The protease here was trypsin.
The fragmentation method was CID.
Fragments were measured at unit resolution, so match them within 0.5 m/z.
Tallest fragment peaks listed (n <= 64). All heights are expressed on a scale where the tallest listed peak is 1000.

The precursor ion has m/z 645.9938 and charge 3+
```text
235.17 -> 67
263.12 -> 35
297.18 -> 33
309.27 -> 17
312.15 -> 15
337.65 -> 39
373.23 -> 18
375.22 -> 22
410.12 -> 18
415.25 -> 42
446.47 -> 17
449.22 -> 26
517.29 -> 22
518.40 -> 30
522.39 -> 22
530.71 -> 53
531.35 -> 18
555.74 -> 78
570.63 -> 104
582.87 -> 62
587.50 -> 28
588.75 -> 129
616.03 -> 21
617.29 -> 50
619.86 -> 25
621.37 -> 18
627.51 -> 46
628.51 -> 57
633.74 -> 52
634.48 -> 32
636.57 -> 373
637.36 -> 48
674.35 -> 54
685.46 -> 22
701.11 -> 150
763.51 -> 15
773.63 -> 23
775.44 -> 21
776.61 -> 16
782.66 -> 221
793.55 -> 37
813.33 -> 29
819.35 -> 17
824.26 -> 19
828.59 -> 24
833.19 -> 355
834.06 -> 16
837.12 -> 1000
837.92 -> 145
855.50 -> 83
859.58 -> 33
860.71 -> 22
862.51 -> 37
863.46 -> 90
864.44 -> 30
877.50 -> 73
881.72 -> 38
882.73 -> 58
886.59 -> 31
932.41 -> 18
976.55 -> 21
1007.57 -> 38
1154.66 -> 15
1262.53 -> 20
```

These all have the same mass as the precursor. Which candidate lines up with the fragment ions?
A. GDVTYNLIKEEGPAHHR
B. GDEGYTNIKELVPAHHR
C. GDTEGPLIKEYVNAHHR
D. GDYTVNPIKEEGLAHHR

A, which is GDVTYNLIKEEGPAHHR.

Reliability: high
Fragment annotation: 337.65 y6^2+, 449.22 y3, 530.71 y9^2+, 587.50 y10^2+, 588.75 y15^3+, 617.29 y5, 674.35 y6, 701.11 y12^2+, 782.66 y13^2+, 833.19 y14^2+, 881.72 b16^2+, 882.73 y15^2+, 932.41 y8, 1262.53 b11